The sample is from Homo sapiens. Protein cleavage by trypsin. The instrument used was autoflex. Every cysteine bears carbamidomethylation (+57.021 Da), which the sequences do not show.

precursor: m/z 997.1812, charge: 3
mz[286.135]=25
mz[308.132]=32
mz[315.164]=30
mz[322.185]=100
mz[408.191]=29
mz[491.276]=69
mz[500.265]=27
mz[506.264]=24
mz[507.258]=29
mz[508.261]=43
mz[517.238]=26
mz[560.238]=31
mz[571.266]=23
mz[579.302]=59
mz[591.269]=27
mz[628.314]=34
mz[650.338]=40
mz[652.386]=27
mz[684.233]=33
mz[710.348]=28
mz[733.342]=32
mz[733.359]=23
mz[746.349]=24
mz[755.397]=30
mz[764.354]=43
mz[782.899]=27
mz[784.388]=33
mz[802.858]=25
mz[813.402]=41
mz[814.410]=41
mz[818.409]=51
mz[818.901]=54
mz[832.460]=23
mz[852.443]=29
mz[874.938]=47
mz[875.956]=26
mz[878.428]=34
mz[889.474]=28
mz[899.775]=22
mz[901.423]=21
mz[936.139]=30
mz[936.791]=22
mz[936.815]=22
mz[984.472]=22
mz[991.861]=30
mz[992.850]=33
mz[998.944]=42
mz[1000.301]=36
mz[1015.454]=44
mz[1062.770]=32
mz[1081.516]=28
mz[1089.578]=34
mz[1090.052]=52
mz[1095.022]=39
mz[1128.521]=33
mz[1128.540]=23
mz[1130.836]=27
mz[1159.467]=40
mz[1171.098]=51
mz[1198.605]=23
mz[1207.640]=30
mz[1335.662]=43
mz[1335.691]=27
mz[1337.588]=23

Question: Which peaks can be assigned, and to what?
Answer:
- y3, 408.191
- y4, 507.258
- y7, 764.354
- y8, 901.423
- y9, 1015.454
- y10, 1128.540
- b3, 322.185
- b4, 508.261
- b5, 579.302
- b6, 650.338
- b7, 813.402
- b13++, 733.359
- b14++, 782.899
- b15++, 818.409
- b16++, 874.938
- y7-H2O, 746.349
- b7 isotope, 814.410

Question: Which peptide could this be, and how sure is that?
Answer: ALHWAAYMGHLDVVALLINHGAEVTCK
Match probability: 99%
Competing matches: none in contention

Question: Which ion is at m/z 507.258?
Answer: The ion y4 accounts for m/z 507.258: the last 4 residues (VTCK), charge 1+.